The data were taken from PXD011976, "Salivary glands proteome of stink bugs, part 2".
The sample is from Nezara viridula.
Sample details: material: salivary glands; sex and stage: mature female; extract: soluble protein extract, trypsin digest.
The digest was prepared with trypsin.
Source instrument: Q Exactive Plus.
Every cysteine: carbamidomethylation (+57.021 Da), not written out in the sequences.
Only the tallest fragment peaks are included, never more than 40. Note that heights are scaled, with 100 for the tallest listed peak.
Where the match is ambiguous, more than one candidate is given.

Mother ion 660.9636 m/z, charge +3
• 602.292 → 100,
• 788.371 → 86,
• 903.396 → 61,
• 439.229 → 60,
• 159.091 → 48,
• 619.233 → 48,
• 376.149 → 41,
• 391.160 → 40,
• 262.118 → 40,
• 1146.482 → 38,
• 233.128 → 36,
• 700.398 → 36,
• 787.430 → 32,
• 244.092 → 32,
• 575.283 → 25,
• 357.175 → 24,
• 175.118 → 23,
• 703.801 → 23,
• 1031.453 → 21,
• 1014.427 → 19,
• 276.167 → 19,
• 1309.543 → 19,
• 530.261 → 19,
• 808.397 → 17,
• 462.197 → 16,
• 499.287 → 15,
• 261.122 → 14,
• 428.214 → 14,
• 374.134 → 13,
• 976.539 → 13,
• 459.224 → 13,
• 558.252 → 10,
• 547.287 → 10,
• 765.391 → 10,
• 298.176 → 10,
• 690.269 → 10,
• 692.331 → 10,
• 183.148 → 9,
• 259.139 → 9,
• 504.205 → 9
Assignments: 175.12: y1 +R; 276.17: y2 +T; 439.23: y3 +Y; 602.29: y4 +Y; 788.37: y5 +W; 903.40: y6 +D; 1031.45: y7 +Q; 1146.48: y8 +D; 1309.54: y9 +Y; 703.80: y10(2+) +P; 262.12: b2 +FN; 391.16: b3 +E; 575.28: b5 +LA; 259.14: y2-NH3; 1014.43: y7-NH3; 374.13: b3-NH3; 558.25: b5-NH3; 547.29: a5; 233.13: int PY-CO; 244.09: int NE; 261.12: int PY; 357.18: int NEL; 376.15: int PYD; 428.21: int NELA; 504.21: int PYDQ; 619.23: int PYDQD; 159.09: imm W
Peptide call: FNELAPYDQDWYYTR
How sure: firm, 99%
Calculated mass: 1979.8690 Da; Explained intensity: 81%; Bond coverage: 12 of 14; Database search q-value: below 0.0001; Source protein: 40S ribosomal protein S19 (NEZAVI_LOCUS10062, A0A9P0MMJ7); Position in protein: 42-56; Protein's organism: Nezara viridula; Order not fixed by the main ion series: F1-N2, L4-A5